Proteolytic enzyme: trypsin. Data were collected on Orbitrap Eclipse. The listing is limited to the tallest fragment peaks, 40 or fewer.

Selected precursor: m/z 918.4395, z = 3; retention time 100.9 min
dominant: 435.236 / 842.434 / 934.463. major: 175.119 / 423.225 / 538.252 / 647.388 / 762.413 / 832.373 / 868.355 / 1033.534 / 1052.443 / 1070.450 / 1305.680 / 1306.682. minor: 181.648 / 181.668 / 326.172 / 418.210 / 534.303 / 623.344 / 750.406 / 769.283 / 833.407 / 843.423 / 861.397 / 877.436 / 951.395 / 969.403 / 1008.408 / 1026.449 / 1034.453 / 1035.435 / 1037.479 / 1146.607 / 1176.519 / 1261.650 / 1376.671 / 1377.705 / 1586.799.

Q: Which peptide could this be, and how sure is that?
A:
* GSGDSHNGGVTTPPLDDLVGDDLVPYR: 0.99

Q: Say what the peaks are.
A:
  175.12 y1
  326.17 PLD internal
  418.21 y3-NH3
  423.23 PPLD internal
  435.24 y3
  534.30 y4
  538.25 PPLDD internal
  647.39 y5
  762.41 y6
  769.28 b9
  842.43 y15++
  868.36 b10
  877.44 y7
  934.46 y8
  951.40 b11-H2O
  969.40 b11
  1033.53 y9
  1052.44 b12-H2O
  1070.45 b12
  1146.61 y10
  1261.65 y11
  1376.67 y12
  1586.80 y14

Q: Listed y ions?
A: y1, y3, y4, y5, y6, y7, y8, y9, y10, y11, y12, y14 and y15.

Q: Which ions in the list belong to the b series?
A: b9, b10, b11 and b12.

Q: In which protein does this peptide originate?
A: Beta-hexosaminidase LpqI (lpqI, L7N6B0), residues 231 to 257.